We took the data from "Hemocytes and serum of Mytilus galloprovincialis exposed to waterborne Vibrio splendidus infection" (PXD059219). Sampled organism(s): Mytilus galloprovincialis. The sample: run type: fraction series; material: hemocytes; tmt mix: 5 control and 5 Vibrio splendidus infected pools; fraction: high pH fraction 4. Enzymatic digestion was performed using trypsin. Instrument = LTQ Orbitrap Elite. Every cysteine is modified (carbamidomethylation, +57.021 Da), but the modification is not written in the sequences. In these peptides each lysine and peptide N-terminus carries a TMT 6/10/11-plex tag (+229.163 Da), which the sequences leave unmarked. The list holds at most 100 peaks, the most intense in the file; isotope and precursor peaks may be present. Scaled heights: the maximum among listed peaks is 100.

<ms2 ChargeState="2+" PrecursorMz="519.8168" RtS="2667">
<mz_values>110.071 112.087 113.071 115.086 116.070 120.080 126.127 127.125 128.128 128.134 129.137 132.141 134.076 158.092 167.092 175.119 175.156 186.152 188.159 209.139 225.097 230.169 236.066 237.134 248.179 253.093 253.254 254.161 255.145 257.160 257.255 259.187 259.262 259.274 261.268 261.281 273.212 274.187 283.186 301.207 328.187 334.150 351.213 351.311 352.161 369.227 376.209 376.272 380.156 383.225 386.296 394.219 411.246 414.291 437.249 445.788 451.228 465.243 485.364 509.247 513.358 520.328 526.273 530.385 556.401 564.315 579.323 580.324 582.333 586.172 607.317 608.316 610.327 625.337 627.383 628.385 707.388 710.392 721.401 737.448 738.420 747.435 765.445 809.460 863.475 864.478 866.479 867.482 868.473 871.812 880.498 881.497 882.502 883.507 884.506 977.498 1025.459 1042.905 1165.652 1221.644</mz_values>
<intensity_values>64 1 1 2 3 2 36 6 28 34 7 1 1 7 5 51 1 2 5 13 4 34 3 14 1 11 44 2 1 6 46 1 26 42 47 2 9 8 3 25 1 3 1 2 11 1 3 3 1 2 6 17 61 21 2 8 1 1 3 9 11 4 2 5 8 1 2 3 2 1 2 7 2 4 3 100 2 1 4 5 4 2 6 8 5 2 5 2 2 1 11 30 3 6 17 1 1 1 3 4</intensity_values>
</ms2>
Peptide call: AIVDHVR
Confidence: 0.99
PTMs: only the fixed ones; Elemental formula: C43[13C]4H80N13[15N]O12; From protein: Malate dehydrogenase (MGAL_10B049307, Q3S892); Taxon: Mytilus galloprovincialis; Precursor neutral mass: 1037.619 Da; Residues whose order the peaks leave open: none
Peak assignments:
  110.071 immonium H
  112.087 immonium R-NH3
  126.127 reporter ion
  127.125 reporter ion
  128.128 reporter ion
  128.134 reporter ion
  129.137 reporter ion
  158.092 y1-NH3
  175.119 y1
  209.139 internal-HV-CO
  225.097 internal-DH-CO
  230.169 tag ion
  237.134 internal-HV
  253.093 internal-DH
  257.160 y2-NH3
  273.212 a1
  274.187 y2
  301.207 b1
  328.187 internal-IVD
  352.161 internal-VDH
  383.225 b5++
  386.296 a2
  394.219 y3-NH3
  411.246 y3
  414.291 b2
  451.228 internal-VDHV
  465.243 internal-IVDH
  485.364 a3
  509.247 y4-NH3
  513.358 b3
  526.273 y4
  608.316 y5-NH3
  625.337 y5
  628.385 b4
  721.401 y6-NH3
  737.448 a5
  738.420 y6
  747.435 b5-H2O
  765.445 b5